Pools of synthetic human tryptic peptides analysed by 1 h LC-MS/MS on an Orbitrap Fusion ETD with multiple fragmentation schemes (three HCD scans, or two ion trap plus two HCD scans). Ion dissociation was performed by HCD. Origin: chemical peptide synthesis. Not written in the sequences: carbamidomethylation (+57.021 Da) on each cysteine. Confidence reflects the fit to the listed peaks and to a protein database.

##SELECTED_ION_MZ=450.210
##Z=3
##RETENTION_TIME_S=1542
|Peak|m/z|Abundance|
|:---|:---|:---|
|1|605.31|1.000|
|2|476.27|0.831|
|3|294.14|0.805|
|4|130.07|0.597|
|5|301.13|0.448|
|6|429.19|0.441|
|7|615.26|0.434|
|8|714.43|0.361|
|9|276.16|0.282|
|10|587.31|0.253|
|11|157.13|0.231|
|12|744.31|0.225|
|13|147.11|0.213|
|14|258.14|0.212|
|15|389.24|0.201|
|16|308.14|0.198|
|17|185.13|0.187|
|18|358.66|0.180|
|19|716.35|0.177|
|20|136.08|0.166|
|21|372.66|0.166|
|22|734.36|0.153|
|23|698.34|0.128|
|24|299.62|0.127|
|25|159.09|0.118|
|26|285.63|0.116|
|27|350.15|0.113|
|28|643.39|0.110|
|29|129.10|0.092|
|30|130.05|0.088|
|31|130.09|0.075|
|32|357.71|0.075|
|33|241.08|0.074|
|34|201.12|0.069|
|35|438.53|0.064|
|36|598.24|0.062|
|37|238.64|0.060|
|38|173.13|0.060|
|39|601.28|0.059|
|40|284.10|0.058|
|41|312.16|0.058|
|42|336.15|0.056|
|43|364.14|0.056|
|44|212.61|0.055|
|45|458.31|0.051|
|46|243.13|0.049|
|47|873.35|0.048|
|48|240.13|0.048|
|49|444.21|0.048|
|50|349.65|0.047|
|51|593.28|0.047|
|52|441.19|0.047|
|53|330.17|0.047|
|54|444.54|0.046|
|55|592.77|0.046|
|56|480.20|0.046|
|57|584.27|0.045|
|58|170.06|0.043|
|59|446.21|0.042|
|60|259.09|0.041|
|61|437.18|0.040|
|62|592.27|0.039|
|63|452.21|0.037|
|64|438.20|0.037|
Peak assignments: 147.11 [y1 +K], 276.16 [y2 +E], 389.24 [y3 +L], 476.27 [y4 +S], 238.64 [y4^2], 605.31 [y5 +E], 734.36 [y6 +E], 593.28 [y9^2 +HQW], 301.13 [b2 +YH], 429.19 [b3 +Q], 615.26 [b4 +W], 308.14 [b4^2], 744.31 [b5 +E], 372.66 [b5^2], 873.35 [b6 +E], 437.18 [b6^2], 129.10 [y1-H2O], 130.09 [y1-NH3], 258.14 [y2-H2O], 587.31 [y5-H2O], 716.35 [y6-H2O], 452.21 [y7-NH3^2], 584.27 [y9-H2O^2], 598.24 [b4-NH3], 299.62 [b4-NH3^2], 364.14 [b5-NH3^2], 444.21 [precursor-H2O^3], 444.54 [precursor-NH3^3], 173.13 [int SL-CO], 201.12 [int SL], 241.08 [int EE-H2O], 243.13 [int LE], 259.09 [int EE], 312.16 [int ESL-H2O], 330.17 [int ESL], 136.08 [imm(Y)], 159.09 [imm(W)]
Putative IDs:
1) YHQWEESLEK (confident)
Molecular formula: C61H85N15O20
Monoisotopic mass: 1347.6095 Da
Bonds covered: 9 of 9
Measured neutral mass: 1347.608 Da
Residues whose order the peaks leave open: none